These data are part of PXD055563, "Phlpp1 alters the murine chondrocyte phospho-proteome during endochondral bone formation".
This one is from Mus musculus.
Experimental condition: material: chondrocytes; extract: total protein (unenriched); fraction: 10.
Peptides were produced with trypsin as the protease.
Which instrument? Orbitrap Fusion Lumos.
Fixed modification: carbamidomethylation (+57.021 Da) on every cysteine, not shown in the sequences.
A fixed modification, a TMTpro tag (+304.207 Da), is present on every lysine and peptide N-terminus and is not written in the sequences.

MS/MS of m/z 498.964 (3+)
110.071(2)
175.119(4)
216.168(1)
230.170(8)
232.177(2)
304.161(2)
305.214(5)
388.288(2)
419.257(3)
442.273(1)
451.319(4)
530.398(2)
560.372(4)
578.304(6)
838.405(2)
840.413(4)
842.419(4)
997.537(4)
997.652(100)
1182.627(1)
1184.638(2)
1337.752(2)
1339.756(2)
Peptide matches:
1) EKVPEER, 90%
Modifications: only the fixed ones; Chemical formula: C53[13C]14H113N13[15N]4O20; Matched intensity: 7%; Backbone bonds with an ion: 2 of 6; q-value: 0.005; Measured neutral mass: 1493.870 Da; Stretches of unproven order: E1-E5
Assigned peaks:
ion	m/z
cleaved tag	305.214
y1	175.119
y2	304.161